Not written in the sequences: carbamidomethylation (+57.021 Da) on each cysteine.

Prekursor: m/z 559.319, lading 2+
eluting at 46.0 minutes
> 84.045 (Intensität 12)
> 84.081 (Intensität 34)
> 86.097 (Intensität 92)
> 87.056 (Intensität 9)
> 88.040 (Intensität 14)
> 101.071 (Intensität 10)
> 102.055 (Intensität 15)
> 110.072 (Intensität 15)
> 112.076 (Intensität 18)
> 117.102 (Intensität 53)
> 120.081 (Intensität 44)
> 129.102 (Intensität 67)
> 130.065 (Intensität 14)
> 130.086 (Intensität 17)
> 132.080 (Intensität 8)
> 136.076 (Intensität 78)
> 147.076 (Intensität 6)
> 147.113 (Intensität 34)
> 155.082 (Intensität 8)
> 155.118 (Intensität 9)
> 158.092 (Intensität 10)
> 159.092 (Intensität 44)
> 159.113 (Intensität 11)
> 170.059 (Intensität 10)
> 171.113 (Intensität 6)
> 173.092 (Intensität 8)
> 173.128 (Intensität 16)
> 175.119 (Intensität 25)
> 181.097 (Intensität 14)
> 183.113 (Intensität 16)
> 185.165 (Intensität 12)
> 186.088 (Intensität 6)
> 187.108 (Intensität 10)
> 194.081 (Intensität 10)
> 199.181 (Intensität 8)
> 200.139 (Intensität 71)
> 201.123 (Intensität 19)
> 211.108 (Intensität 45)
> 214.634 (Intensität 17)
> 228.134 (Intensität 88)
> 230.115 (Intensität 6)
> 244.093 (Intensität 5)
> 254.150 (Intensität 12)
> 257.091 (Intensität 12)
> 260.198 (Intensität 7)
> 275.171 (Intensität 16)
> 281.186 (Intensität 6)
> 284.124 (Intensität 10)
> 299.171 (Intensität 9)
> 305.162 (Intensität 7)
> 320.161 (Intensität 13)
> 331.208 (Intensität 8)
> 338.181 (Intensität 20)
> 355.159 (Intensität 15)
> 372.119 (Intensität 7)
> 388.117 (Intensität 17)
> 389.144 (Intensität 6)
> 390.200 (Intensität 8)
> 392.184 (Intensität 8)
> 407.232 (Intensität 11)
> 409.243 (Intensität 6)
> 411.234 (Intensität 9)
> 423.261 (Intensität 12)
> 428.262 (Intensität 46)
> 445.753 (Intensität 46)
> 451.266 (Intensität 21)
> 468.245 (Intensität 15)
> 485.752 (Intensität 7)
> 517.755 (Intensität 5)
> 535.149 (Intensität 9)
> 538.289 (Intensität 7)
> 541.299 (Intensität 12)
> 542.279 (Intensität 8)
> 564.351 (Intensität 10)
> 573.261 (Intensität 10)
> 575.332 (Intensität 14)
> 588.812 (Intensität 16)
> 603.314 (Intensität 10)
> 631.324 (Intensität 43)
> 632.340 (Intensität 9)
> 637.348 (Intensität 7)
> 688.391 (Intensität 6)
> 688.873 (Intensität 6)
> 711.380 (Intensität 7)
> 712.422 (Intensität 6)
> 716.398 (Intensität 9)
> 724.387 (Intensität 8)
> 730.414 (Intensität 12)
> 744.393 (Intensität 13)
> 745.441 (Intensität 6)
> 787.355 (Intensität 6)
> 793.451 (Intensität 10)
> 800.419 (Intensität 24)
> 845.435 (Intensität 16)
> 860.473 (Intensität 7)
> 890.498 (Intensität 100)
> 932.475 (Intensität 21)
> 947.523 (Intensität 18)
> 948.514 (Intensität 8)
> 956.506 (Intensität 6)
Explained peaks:
84.045 → immonium E-H2O
84.081 → immonium K-NH3
86.097 → immonium L/I
101.071 → immonium Q
102.055 → immonium E
129.102 → y1-H2O
130.086 → y1-NH3
136.076 → immonium Y
147.113 → y1
200.139 → a2
211.108 → b2-NH3
228.134 → b2
260.198 → y2
284.124 → internal PGE
355.159 → internal PGEA
423.261 → y3
445.753 → y8++
468.245 → internal PGEAL
793.451 → y7
890.498 → y8
Suggested sequence: VQPGEALYIK
Estimated confidence: 90%
Runners-up: none
PTMs: none; Molecular formula: C52H84N12O15; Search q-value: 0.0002; Order taken from the database: V1-Q2, G4-L7
Likely interfering peptide: WSDVAGLDGAK, charge 2, m/z 559.78; its peaks: y3 275.171, b3 389.144, y4 390.200, y8 730.414, y9 845.435, y10 932.475

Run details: Origin (species): Nasonia vitripennis. The protease used was trypsin. Source instrument: Q Exactive HF.